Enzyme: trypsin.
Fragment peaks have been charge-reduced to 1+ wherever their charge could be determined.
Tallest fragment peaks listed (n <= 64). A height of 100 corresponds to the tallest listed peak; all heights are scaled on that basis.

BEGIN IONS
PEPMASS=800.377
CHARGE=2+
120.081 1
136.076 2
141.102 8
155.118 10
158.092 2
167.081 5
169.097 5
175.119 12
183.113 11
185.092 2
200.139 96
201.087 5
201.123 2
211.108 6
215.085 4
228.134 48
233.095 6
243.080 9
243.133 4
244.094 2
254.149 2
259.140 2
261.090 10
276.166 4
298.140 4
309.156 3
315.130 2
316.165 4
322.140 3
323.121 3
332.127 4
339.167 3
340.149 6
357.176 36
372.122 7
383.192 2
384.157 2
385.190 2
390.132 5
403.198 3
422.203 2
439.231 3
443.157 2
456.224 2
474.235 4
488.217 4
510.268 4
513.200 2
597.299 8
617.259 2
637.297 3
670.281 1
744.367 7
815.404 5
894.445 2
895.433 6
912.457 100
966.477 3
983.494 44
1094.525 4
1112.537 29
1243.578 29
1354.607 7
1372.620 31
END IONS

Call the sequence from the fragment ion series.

Neutral mass 1598.739 Da (precursor m/z 800.377, 2+).

From the C-terminus, the y series, with water plus one proton (19.018) as its origin:
y1 175.119: +156.101 = R
y2 276.166: +101.047 = T
y3 439.231: +163.065 = Y
y4 510.268: +71.037 = A
y5 597.299: +87.031 = S
y6 744.367: +147.068 = F
y7 815.404: +71.037 = A
y8 912.457: +97.053 = P
y9 983.494: +71.037 = A
y10 1112.537: +129.043 = E
y11 1243.578: +131.041 = M
y12 1372.620: +129.042 = E
Between the last y ion and the whole peptide (MH+): 227.13 = maybe A + R, or L/I + N, or Q + V; order not shown

Series: b; read from: N-terminus; start: a proton (1.007):
b2 228.134: +227.127 = maybe A + R, or L/I + N, or Q + V; order not shown
b3 357.176: +129.042 = E
b4 488.217: +131.041 = M
b5 617.259: +129.042 = E

Together the steps give [227.127 Da]EMEAPAFSAYTR, with each open stretch written as its mass.

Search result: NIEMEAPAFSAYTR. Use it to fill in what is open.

NI accounts for the 227.127 gap (calc. 227.127).
The whole peptide comes to 1598.740 Da, against 1598.739 measured.

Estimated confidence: 99%
Peak assignments: 120.081 [imm(F)]; 136.076 [imm(Y)]; 141.102 [internal-AP-CO]; 158.092 [y1-NH3+]; 169.097 [internal-AP]; 175.119 [y1+]; 200.139 [a2+]; 201.087 [internal-EA]; 211.108 [b2-NH3+]; 228.134 [b2+]; 233.095 [internal-EM-CO]; 243.080 [internal-EM-H2O]; 243.133 [internal-IE]; 259.140 [y2-NH3+]; 261.090 [internal-EM]; 276.166 [y2+]; 298.140 [internal-EAP]; 316.165 [internal-PAF]; 322.140 [internal-SAY]; 332.127 [internal-MEA]; 339.167 [b3-H2O+]; 340.149 [b3-NH3+]; 357.176 [b3+]; 372.122 [internal-EME-H2O]; 390.132 [internal-EME]; 403.198 [internal-PAFS]; 422.203 [y3-NH3+]; 439.231 [y3+]; 474.235 [internal-PAFSA]; 488.217 [b4+]; 510.268 [y4+]; 597.299 [y5+]; 617.259 [b5+]; 637.297 [internal-PAFSAY]; 670.281 [b6-H2O+]; 744.367 [y6+]; 815.404 [y7+]; 894.445 [y8-H2O+]; 895.433 [y8-NH3+]; 912.457 [y8+]; 983.494 [y9+]; 1094.525 [y10-H2O+]; 1112.537 [y10+]; 1243.578 [y11+]; 1354.607 [y12-H2O+]; 1372.620 [y12+]